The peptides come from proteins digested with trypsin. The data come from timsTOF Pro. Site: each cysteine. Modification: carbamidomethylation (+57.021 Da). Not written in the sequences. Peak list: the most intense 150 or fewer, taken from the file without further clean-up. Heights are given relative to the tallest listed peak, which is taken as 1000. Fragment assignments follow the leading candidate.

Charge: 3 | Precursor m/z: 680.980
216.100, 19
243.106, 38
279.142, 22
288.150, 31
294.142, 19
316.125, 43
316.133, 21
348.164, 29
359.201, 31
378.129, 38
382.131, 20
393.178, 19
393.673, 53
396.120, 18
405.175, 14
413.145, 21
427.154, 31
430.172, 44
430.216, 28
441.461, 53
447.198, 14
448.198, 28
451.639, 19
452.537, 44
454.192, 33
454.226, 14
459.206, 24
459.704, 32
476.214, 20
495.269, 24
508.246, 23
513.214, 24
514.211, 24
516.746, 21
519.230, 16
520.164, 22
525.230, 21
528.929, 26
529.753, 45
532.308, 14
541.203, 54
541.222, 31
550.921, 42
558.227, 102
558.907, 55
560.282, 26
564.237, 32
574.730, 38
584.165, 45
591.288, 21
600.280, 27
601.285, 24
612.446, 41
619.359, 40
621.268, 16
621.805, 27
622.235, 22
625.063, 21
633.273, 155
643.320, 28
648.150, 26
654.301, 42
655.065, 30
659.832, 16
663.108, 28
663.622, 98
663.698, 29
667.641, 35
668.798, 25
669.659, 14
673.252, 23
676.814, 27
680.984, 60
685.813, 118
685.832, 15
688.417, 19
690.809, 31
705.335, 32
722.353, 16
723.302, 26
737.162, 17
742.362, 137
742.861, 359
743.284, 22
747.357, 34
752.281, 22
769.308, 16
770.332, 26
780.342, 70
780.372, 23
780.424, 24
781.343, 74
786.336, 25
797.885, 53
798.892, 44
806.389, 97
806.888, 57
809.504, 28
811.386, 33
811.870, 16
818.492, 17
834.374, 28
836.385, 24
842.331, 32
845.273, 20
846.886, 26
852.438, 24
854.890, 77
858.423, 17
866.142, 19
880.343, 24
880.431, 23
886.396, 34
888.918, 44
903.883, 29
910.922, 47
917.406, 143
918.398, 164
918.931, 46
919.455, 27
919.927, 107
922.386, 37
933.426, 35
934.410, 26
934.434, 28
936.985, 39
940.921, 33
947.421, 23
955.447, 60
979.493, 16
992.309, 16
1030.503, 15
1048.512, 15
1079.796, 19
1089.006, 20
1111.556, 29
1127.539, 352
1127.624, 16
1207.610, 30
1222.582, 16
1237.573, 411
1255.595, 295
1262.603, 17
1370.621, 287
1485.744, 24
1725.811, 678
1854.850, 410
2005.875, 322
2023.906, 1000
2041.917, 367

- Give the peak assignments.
  1725.811,y14
1237.573,y10-H2O
1854.850,y15
1127.539,y9
1255.595,y10
1370.621,y11
633.273,y5
917.406,y7
742.362,y12++
685.813,y11++
558.227,b4
806.389,y13++
854.890,y14-NH3++
780.342,y6
680.984,precursor+++
806.888,y13++ isotope
541.203,b4-NH3
797.885,y13-NH3++
918.931,y15-H2O++
430.172,b3
316.125,b2
243.106,internal-NQ
359.201,y3
676.814,y11-H2O++
786.336,b6
495.269,internal-PLHF
459.206,y7++
413.145,b3-NH3
519.230,y4
769.308,b6-NH3
1030.503,y8
454.226,internal-LDQP

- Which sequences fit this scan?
  WENQLDQPLHFNCPSR (0.99)

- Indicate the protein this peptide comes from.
  Hemagglutinin/amebocyte aggregation factor (LOC106599956, A0ABM3DAF0, Salmo salar), residues 42 to 57 (not unique: other genes encoding it, 2).